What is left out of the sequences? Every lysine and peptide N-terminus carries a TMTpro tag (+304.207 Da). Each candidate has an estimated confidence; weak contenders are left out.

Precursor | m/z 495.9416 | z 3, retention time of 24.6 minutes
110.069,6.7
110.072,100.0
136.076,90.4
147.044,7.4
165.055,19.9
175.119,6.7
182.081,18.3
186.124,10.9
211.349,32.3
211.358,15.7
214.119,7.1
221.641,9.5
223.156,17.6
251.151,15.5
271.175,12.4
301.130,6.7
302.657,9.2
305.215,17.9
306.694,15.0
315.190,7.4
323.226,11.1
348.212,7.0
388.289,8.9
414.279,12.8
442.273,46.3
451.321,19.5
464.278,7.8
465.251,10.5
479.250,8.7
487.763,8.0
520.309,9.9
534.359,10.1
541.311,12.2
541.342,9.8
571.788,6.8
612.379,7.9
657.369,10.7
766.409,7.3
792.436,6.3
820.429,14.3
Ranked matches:
1. HVAM[Oxidation]EM[Oxidation]K (confidence 0.85)
Formula: C51[13C]14H110N12[15N]4O18S2
Error: +3.6 ppm
Order not shown by the fragments: M4-M6
Marked peaks: imm(H) = 110.072; b1 = 442.273; y1 = 451.321; intact tag = 305.215; b3(2+) = 306.694; a1 = 414.279; b2(2+) = 271.175; y2-64 = 534.359; b2 = 541.342; b1(2+) = 221.641; b3 = 612.379

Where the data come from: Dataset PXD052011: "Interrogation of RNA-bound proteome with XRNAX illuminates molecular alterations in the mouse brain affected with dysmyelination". The sample is from Mus musculus. Recorded for this sample: material: whole brain. Enzyme: trypsin. The instrument was Q Exactive HF-X, and the fragmentation method was HCD.